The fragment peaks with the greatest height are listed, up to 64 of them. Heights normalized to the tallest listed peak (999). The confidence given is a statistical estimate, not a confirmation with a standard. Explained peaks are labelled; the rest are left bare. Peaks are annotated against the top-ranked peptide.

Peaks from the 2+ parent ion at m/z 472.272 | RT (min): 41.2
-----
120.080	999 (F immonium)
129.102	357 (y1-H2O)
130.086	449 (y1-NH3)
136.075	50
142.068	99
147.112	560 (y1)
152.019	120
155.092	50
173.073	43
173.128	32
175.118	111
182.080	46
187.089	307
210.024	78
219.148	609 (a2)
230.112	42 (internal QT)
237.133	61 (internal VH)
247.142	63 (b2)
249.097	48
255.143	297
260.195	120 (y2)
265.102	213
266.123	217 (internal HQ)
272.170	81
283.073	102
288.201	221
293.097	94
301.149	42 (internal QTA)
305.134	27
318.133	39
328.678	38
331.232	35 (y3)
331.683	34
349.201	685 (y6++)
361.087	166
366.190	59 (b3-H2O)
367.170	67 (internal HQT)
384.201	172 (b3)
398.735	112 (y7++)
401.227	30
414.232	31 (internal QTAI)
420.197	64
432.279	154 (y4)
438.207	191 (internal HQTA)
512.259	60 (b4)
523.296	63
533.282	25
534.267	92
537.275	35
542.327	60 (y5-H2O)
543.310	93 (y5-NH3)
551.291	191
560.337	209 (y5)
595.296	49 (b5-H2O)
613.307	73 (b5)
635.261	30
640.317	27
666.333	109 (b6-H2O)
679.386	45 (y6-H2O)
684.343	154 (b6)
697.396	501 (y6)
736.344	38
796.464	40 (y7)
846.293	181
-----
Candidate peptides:
1. FVHQTAIK: near certain
PTMs: none
Molecular formula: C44H70N12O11
Monoisotopic mass: 942.5287 Da
Backbone bonds with an ion: 7 of 7
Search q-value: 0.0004
Measured neutral mass: 942.529 Da
Termini: one end was not made by the enzyme
Order not fixed by the main ion series: none

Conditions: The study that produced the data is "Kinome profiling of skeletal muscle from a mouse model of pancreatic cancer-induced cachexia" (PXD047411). In terms of species, the sample is from Mus musculus. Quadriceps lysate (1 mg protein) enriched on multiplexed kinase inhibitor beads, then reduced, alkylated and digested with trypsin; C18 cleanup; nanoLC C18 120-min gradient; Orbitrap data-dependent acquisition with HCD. Sample conditions: strain: C57BL/6J; material: quadriceps muscle; extract: multiplexed kinase inhibitor bead enrichment. Cleaved with trypsin. Precursors were fragmented using HCD; instrument: Q Exactive HF.